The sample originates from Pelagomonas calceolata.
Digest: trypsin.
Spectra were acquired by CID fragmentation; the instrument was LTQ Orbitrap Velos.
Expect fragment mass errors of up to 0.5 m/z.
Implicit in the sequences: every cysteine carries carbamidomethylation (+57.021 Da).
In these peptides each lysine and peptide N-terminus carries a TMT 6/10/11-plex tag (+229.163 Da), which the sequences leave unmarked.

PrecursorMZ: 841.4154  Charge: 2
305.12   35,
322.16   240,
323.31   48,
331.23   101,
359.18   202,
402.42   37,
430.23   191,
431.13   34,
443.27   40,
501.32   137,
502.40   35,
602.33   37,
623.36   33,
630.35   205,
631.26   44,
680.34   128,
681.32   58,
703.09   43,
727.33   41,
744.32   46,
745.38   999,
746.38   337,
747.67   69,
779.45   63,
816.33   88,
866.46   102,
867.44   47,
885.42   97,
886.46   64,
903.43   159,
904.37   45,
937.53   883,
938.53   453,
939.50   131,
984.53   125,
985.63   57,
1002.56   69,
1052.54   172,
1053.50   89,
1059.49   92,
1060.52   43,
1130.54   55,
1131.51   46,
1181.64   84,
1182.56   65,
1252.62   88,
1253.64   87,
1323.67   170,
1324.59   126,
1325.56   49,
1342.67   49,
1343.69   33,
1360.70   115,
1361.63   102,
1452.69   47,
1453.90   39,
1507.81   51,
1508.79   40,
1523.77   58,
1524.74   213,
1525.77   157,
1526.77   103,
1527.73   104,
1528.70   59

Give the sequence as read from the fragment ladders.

Precursor: m/z 841.4154; charge: 2+; neutral mass: 1680.816 Da.

y-ion series, C-terminus onward, starting at 19.018 (water plus a proton):
y2 322.16: +303.14 = possibly F + R, or M(+15.99) + R
y(n) 623.36: +301.20 = possibly D + W
y(n) 680.34: +56.98 = G
y(n) 779.45: +99.11 = V
y(n) 866.46: +87.01 = S
y(n) 937.53: +71.07 = A
y(n) 1052.54: +115.01 = D
y(n) 1181.64: +129.10 = E
y(n) 1252.62: +70.98 = A
y(n) 1323.67: +71.05 = A
From the final y ion to the full peptide (MH+): 358.15 = E with the terminal +229.16

We read the b series from the N-terminus, starting from a proton (1.007):
b1 359.18: +358.17 = E with the terminal +229.16
b2 430.23: +71.05 = A
b3 501.32: +71.09 = A
b4 630.35: +129.03 = E
b5 745.38: +115.03 = D
b6 816.33: +70.95 = A
b7 903.43: +87.10 = S
b8 1002.56: +99.13 = V
b9 1059.49: +56.93 = G
b10 1130.54: +71.05 = A
b12 1360.70: +230.16 = possibly D + D, or E + T, or M + V
b13 1507.81: +147.11 = F
MH+ less water exceeds the last b ion by 156.00, corresponding to R

These singly charged ions give only part of the sequence: EAAEDASVGA[gap 230.16]FR.

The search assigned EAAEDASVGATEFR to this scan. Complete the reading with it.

Gap 230.16 -> TE (230.090)
Calculated mass 1680.816 Da; observed 1680.816 Da.

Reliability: 0.99
Annotated peaks: y2-NH3 305.12, y2 322.16, a1 331.23, b1 359.18, a2 402.42, b2 430.23, b2+i 431.13, b3 501.32, b3+i 502.40, a4 602.33, y5 623.36, b4 630.35, b4+i 631.26, y6 680.34, y6+i 681.32, b5-H2O 727.33, b5 745.38, b5+i 746.38, y7 779.45, b6 816.33, y8 866.46, y8+i 867.44, b7-H2O 885.42, b7 903.43, b7+i 904.37, y9 937.53, y9+i 938.53, b8-H2O 984.53, b8-H2O+i 985.63, b8 1002.56, y10 1052.54, y10+i 1053.50, b9 1059.49, b9+i 1060.52, b10 1130.54, b10+i 1131.51, y11 1181.64, y11+i 1182.56, y12 1252.62, y12+i 1253.64, y13 1323.67, y13+i 1324.59, b12-H2O 1342.67, b12 1360.70, b12+i 1361.63, b13 1507.81, b13+i 1508.79